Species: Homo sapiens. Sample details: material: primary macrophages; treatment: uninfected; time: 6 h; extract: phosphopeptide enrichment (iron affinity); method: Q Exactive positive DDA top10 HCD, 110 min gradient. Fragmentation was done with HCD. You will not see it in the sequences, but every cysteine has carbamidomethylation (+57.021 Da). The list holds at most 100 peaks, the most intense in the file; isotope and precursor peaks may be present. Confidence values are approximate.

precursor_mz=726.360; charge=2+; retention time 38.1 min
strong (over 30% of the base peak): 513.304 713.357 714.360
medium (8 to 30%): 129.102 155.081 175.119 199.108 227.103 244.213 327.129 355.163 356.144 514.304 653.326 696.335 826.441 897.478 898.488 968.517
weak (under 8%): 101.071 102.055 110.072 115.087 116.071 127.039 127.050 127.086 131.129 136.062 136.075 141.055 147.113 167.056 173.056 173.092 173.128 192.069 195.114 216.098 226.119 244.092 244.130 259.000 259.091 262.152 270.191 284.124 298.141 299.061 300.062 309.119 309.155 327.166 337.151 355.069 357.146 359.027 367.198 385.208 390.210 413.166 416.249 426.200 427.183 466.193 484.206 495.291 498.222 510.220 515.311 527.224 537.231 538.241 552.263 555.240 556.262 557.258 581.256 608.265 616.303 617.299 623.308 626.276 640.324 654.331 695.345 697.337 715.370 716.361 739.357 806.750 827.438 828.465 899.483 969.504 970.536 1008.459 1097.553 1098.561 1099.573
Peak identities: 101.071 a2 | 102.055 E immonium | 127.086 internal-GP-CO | 155.081 internal-GP | 175.119 y1 | 195.114 internal-PP | 199.108 internal-PE-CO | 216.098 internal-QS | 226.119 b3 | 227.103 internal-PE | 259.091 internal-EE | 262.152 y2 | 284.124 internal-GPE | 327.166 a4 | 337.151 b4-H2O | 355.163 b4 | 356.144 internal-PEE | 357.146 internal-PEE isotope | 385.208 internal-EAAL | 390.210 y3 | 413.166 internal-GPEE | 427.183 internal-PEEA | 466.193 b5-H2O | 484.206 b5 | 498.222 internal-PEEAA | 537.231 b6-H2O | 555.240 b6 | 608.265 b7-H2O | 616.303 y5 | 626.276 b7 | 653.326 y12-H2O++ | 695.345 y6-H2O | 696.335 y6-NH3 | 697.337 y6-NH3 isotope | 713.357 y6 | 714.360 y6 isotope | 715.370 y6 2nd isotope | 739.357 b8 | 826.441 y7 | 827.438 y7 isotope | 897.478 y8 | 898.488 y8 isotope | 899.483 y8 2nd isotope | 968.517 y9 | 1097.553 y10 | 1098.561 y10 isotope | 1099.573 y10 2nd isotope
Ranking:
- AGPEEAALPPEQSR [99%]
Calculated monoisotopic mass: 1450.7052 Da; Intensity explained: 65%; Protein match: Thioredoxin-related transmembrane protein 4 (TMX4, Q9H1E5); Order taken from the database: A1-P3, P10-E11